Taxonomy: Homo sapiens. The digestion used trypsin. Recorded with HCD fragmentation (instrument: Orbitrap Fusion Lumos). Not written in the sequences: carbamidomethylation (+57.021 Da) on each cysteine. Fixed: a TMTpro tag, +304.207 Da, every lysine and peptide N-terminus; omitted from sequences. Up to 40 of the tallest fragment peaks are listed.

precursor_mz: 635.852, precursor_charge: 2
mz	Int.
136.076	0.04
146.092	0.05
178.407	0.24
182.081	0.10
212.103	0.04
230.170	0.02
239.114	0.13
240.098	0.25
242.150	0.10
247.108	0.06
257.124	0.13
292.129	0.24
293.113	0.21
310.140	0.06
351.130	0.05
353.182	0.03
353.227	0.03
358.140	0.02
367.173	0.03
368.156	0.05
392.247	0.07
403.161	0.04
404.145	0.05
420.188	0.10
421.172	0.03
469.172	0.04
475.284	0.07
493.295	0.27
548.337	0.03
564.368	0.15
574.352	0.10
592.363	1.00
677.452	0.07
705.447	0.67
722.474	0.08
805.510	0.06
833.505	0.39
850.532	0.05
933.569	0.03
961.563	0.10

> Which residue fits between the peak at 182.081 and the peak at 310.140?
The distance between the peaks is 128.059, which fits the residue mass of glutamine (Q), 128.059.

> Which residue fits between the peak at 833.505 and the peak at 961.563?
The difference is 128.058, which corresponds to glutamine (Q), residue mass 128.059.

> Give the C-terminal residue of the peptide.
It is tyrosine (Y).

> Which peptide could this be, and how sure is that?
  STVLQQQY 0.99

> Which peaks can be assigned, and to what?
* 182.081 = y1
* 310.140 = y2
* 392.247 = b1
* 493.295 = b2
* 592.363 = b3
* 705.447 = b4
* 833.505 = b5
* 961.563 = b6
* 292.129 = y2-H2O
* 293.113 = y2-NH3
* 420.188 = y3-H2O
* 421.172 = y3-NH3
* 475.284 = b2-H2O
* 574.352 = b3-H2O
* 564.368 = a3
* 677.452 = a4
* 805.510 = a5
* 933.569 = a6
* 242.150 = int(LQ)
* 257.124 = int(QQ)
* 136.076 = immonium Y

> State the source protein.
Talin-1 (TLN1, Q9Y490), residues 429 to 436.

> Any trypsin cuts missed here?
No, none.

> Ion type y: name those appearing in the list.
y1 and y2.

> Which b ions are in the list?
b1, b2, b3, b4, b5 and b6.